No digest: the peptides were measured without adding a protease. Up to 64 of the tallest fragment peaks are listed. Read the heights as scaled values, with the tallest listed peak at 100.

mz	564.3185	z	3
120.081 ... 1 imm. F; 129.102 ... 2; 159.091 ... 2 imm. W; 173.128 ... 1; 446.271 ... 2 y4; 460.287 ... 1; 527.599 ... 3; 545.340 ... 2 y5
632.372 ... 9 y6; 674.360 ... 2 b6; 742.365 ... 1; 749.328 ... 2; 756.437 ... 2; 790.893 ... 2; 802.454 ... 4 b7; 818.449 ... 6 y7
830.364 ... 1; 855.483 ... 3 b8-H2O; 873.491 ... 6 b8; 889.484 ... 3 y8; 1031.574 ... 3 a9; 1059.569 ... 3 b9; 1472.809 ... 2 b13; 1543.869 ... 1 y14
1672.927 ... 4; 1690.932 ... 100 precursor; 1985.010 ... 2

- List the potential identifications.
  FGERALKAWSVARLS, probability 0.99

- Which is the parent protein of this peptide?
  Albumin (ALB, P02769), residues 229 to 243.

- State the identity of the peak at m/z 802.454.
  The ion observed at m/z 802.454 is b7. It represents the first 7 residues (FGERALK), charge 1+.

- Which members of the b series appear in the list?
  b6, b7, b8, b9 and b13.